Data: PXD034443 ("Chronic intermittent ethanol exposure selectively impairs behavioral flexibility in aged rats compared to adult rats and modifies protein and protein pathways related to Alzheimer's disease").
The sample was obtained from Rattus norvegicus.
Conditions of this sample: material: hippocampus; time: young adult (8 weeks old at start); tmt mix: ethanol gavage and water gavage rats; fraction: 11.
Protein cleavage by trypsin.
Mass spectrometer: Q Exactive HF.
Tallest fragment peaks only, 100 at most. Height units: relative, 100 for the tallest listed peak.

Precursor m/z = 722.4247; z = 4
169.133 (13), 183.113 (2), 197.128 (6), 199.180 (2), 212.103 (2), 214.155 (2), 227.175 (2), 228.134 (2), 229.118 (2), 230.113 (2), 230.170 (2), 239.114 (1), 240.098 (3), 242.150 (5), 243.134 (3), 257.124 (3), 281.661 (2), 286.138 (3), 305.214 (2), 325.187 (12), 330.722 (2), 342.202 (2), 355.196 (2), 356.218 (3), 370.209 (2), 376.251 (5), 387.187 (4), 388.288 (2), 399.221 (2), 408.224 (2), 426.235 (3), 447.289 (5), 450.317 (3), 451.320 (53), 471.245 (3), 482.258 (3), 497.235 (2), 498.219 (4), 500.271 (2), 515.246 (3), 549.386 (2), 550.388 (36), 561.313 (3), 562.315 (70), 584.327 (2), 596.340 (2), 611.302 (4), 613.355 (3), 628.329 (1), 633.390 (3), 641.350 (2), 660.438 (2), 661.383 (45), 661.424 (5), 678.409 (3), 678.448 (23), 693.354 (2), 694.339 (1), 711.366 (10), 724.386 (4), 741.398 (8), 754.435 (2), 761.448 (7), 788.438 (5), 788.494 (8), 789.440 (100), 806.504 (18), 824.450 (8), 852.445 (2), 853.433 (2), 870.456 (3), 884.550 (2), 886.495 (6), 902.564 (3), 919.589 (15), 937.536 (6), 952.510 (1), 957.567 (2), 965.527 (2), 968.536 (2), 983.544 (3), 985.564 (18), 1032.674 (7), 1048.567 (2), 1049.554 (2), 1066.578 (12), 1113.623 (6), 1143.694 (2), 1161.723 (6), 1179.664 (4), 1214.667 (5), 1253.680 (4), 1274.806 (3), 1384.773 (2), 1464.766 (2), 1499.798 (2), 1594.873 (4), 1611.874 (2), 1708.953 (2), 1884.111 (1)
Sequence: [+304.2071]-AADVQPVQTGLDLLEILQQVK[+304.2071]
Conf.: near certain, 99%
Chemical formula: C117[13C]14H222N28[15N]4O39; Calculated monoisotopic mass: 2885.6723 Da; Mass error: -0.9 ppm; Bonds covered: 19 of 20; Protein match: 2',3'-cyclic-nucleotide 3'-phosphodiesterase (Cnp, P13233); Residues: 335-355; Species: Rattus norvegicus; Termini: one end was not made by the enzyme; Order not fixed by the main ion series: G10-L11
What each peak is: int(PV-28) = 169.133, int(PV) = 197.128, int(LL-28) = 199.180, int(QT-18) = 212.103, int(LQ-28) = 214.155, int(LL) = 227.175, int(VQ) = 228.134, int(LD) = 229.118, int(QT) = 230.113, int(LQ) = 242.150, int(LE) = 243.134, int(QQ) = 257.124, int(ADV) = 286.138, tag ion = 305.214, int(VQP) = 325.187, int(LDL) = 342.202, int(LLE) = 356.218, int(LQQ) = 370.209, b1 = 376.251, int(TGLD) = 387.187, int(GLDL) = 399.221, int(PVQT) = 426.235, b2 = 447.289, y1 = 451.320, int(DLLE) = 471.245, y2 = 550.388, b3 = 562.315, int(PVQTGL) = 596.340, a4 = 633.390, y3-18 = 660.438, b4 = 661.383, y3-17 = 661.424, y3 = 678.448, a5 = 761.448, y4-18 = 788.494, b5 = 789.440, y4 = 806.504, b6 = 886.495, y5-17 = 902.564, y5 = 919.589, a7 = 957.567, b7-17 = 968.536, b7 = 985.564, y6 = 1032.674, b8 = 1113.623, y7 = 1161.723, b9 = 1214.667, b10-18 = 1253.680, y8 = 1274.806, b11 = 1384.773, b12 = 1499.798, b13-18 = 1594.873, b14-17 = 1708.953, y14-18 = 1884.111